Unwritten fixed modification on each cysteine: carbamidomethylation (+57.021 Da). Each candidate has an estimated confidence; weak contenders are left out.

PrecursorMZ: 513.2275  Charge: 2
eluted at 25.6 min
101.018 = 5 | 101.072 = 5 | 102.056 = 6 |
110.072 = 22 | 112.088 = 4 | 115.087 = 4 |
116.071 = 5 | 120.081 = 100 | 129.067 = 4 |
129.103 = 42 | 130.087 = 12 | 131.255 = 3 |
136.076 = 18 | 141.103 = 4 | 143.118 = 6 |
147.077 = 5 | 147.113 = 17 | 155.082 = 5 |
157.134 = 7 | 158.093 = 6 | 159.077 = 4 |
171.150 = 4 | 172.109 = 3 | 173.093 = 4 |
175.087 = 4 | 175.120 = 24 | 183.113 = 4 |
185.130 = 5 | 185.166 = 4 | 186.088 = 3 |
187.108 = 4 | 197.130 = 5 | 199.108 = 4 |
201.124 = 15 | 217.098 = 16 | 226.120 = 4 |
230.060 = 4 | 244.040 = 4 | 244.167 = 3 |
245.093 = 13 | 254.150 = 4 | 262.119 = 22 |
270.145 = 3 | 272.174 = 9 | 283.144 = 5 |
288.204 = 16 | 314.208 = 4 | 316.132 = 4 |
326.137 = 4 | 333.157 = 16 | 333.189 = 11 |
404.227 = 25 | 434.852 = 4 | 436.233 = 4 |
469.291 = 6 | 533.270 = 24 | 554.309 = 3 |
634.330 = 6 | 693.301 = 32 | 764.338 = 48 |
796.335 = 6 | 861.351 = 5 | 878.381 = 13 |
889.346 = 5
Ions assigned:
ion	m/z
y1+ +R	175.120
y3+ +AS	333.189
y4+ +A	404.227
y5+ +E	533.270
y6+ +C	693.301
y7+ +A	764.338
y8+ +N	878.381
b2+ +FN	262.119
b3+ +A	333.157
y1-NH3+	158.093
y8-NH3+	861.351
b2-NH3+	245.093
b3-NH3+	316.132
AS internal	159.077
NA internal	186.088
immonium E	102.056
immonium R-NH3	112.088
immonium F	120.081
Potential peptides:
1. FNACEAASR: very high, 99%
Mods: only the fixed ones; Share of listed intensity explained: 52%; Stretches of unproven order: A7-S8

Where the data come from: Species: Homo sapiens. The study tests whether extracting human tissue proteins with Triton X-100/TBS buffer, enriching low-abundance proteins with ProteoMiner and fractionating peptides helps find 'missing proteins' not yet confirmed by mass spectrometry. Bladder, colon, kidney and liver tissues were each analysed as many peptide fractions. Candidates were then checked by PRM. Sample conditions: material: bladder tissue; method: LC-MS/MS, Q Exactive HF. MS/MS fragmentation: HCD.